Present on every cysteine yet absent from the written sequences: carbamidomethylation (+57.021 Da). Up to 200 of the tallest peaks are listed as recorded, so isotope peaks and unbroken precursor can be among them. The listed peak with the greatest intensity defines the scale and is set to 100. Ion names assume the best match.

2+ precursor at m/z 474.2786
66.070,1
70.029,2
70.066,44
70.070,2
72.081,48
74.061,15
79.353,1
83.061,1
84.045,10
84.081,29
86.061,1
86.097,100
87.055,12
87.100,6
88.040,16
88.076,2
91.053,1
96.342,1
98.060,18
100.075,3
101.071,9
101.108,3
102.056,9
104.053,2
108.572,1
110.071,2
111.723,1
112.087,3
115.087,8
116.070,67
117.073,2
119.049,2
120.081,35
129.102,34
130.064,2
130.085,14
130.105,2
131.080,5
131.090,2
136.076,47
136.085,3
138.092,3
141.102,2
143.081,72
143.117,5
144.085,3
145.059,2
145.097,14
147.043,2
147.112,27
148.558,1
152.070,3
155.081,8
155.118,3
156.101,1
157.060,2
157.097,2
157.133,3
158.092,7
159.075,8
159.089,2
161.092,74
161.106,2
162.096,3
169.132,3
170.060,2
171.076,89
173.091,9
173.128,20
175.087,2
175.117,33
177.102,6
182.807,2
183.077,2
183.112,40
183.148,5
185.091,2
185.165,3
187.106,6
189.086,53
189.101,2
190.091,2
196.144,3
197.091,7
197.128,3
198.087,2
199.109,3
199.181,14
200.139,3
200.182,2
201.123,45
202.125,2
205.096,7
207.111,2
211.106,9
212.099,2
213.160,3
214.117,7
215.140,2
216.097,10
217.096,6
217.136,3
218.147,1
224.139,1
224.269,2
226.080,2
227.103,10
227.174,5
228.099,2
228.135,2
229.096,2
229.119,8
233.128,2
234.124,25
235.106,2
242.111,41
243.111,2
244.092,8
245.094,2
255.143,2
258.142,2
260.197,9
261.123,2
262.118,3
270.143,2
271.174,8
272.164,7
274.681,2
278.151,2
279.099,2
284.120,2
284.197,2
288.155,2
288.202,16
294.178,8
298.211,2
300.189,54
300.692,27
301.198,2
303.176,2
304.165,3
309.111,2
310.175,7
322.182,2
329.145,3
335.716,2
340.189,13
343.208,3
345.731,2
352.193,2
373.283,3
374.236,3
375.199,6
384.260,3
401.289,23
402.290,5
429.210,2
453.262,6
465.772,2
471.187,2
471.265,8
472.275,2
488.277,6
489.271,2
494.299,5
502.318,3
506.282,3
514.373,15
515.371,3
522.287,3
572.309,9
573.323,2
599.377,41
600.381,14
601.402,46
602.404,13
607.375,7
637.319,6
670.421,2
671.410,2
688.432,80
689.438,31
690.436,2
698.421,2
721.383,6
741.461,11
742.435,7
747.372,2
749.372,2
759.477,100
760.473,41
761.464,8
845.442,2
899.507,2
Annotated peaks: y1 +R 175.12 | y2 +L 288.20 | y3 +L 401.29 | y4 +L 514.37 | y5 +S 601.40 | y6 +S 688.43 | y7 +A 759.48 | b2 +ST 189.09 | y1-NH3 158.09 | y2-NH3 271.17 | y3-NH3 384.26 | y6-H2O 670.42 | y6-NH3 671.41 | y6-H2O^2 335.72 | y7-H2O 741.46 | y7-NH3 742.44 | b2-H2O 171.08 | b3-H2O 242.11 | b4-H2O 329.15 | a2 161.09 | p-NH3^2 465.77 | int(SSL-H2O) 270.14 | int(SSL) 288.16 | imm(T) 74.06 | imm(L/I) 86.10 | imm(R-NH3) 112.09 | imm(L/I) isotope 87.10 | a2 isotope 162.10 | b2 isotope 190.09 | y3 isotope 402.29 | y5 isotope 602.40 | y6 isotope 689.44 | y6 2nd isotope 690.44 | y7 isotope 760.47
First choice: STASSLLLR (confidence 0.99)
Mods: none | Chemical formula: C40H74N12O14 | Mass error: -2.2 ppm | Cleavages seen: 7 of 8 | Protein: Ubiquitin-conjugating enzyme E2-34 kDa (CDC34, P14682) | Protein positions: 6-14 | Organism: Saccharomyces cerevisiae | Neutral mass: 946.543 Da | Order not shown by the fragments: S1-T2

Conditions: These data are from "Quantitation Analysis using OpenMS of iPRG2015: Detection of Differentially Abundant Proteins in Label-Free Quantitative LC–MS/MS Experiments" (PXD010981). The sample comes from Saccharomyces cerevisiae. Benchmark study testing how statistical analysis affects the detection of differentially abundant proteins in label-free LC-MS/MS. Four samples with a constant yeast tryptic digest background were spiked with six proteins at different known amounts, and each sample was analysed in three acquisitions. This project holds the OpenMS analysis exported to mzTab. Conditions of this sample: strain: S288c (ATCC 204508); material: tryptic digest of whole cells with spiked-in protein digests; spike-in mixture: sample 1. Enzyme: trypsin. These are HCD spectra acquired on Q Exactive.